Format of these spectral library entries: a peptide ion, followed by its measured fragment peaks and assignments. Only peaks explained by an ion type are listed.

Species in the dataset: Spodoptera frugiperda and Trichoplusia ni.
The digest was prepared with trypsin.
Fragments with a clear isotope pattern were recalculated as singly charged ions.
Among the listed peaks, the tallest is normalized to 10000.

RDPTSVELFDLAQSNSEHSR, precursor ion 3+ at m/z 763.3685
120.0811 | 1028 <Imm-F>
175.1195 | 242 <y1>
200.1043 | 189 <internal AQ>
201.1241 | 178 <internal VE-CO>
229.1188 | 224 <internal VE>
233.1652 | 103 <internal LF-CO>
261.1606 | 127 <internal LF>
262.1515 | 484 <y2>
263.1031 | 638 <internal FD>
272.1358 | 596 <b2>
376.1874 | 934 <internal LFD>
399.2112 | 781 <y3>
463.7088 | 308 <y8-H2O++>
470.2383 | 267 <b4>
505.2316 | 294 <internal ELFD>
528.2579 | 329 <y4>
539.2589 | 264 <b5-H2O>
557.2692 | 779 <b5>
615.2835 | 878 <y5>
628.3439 | 349 <a6>
638.3253 | 184 <b6-H2O>
656.3373 | 1902 <b6>
712.3092 | 208 <y6-NH3>
729.3289 | 1484 <y6>
768.3541 | 117 <b7-NH3>
785.3799 | 7744 <b7>
798.3508 | 132 <y7-H2O>
799.3380 | 519 <y7-NH3>
816.3602 | 4944 <y7>
870.4702 | 501 <a8>
881.4445 | 127 <b8-NH3>
898.4645 | 5044 <b8>
926.4110 | 374 <y8-H2O>
927.3945 | 2261 <y8-NH3>
944.4197 | 5405 <y8>
998.4322 | 1059 <y9-NH3>
1015.4566 | 5288 <y9>
1045.5352 | 1305 <b9>
1111.5243 | 318 <y10-NH3>
1128.5410 | 1741 <y10>
1142.5532 | 136 <b10-H2O>
1143.5432 | 267 <b10-NH3>
1160.5592 | 10000 <b10>
1226.5460 | 490 <y11-NH3>
1243.5670 | 2086 <y11>
1273.6456 | 1144 <b11>
1316.6879 | 347 <a12>
1344.6792 | 1681 <b12>
1372.6169 | 204 <y12-H2O>
1390.6348 | 1218 <y12>
1472.7327 | 146 <b13>
2288.0911 | 1266 <prec>
Match confidence: firm

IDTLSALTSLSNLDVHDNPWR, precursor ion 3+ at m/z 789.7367
187.1435 | 1226 <internal TL-CO>
201.1221 | 1284 <a2>
215.1395 | 1035 <internal TL>
229.1188 | 4265 <b2>
302.1737 | 969 <a3>
312.1557 | 4226 <b3-H2O>
330.1671 | 3423 <b3>
572.2951 | 3611 <y4>
687.3246 | 1271 <y5>
776.8760 | 1190 <y13++>
824.3831 | 3630 <y6>
923.4459 | 3584 <y7>
1038.4767 | 5054 <y8>
1265.6044 | 3096 <y10>
1352.6346 | 10000 <y11>
1552.7626 | 1366 <y13>
1653.7856 | 2742 <y14>
Match confidence: firm

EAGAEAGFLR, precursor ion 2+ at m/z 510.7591
120.0809 | 550 <Imm-F>
129.0657 | 637 <internal AG>
158.0923 | 271 <y1-NH3>
173.0922 | 3064 <a2>
175.1195 | 1851 <y1>
183.0767 | 2106 <b2-H2O>
201.0866 | 1611 <b2>
240.0984 | 326 <b3-H2O>
258.1088 | 1718 <b3>
271.1768 | 321 <y2-NH3>
288.2035 | 1055 <y2>
311.1379 | 2256 <b4-H2O>
329.1477 | 1209 <b4>
435.2741 | 400 <y3>
440.1804 | 525 <b5-H2O>
492.2938 | 6343 <y4>
563.3311 | 10000 <y5>
674.3632 | 2144 <y6-H2O>
692.3754 | 8701 <y6>
763.4086 | 1760 <y7>
820.4323 | 9395 <y8>
891.4756 | 691 <y9>
Match confidence: firm

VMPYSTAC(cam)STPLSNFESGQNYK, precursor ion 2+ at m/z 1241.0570
136.0767 | 270 <Imm-Y>
203.1213 | 531 <a2>
231.1154 | 435 <b2>
233.1285 | 1890 <internal PY-CO>
261.1235 | 1530 <internal PY>
330.1452 | 523 <internal PYS-H2O>
348.1547 | 1711 <internal PYS>
424.2203 | 558 <y3>
449.2067 | 277 <internal PYST>
609.3027 | 1537 <y5>
696.3315 | 2466 <y6>
825.3792 | 871 <y7>
972.4506 | 1191 <y8>
1086.4993 | 1152 <y9>
1173.5171 | 2908 <y10>
1286.6033 | 304 <y11>
1366.6344 | 890 <y12-NH3>
1383.6576 | 10000 <y12>
1484.7095 | 905 <y13>
1571.7469 | 2071 <y14>
1731.7841 | 1253 <y15>
Match confidence: firm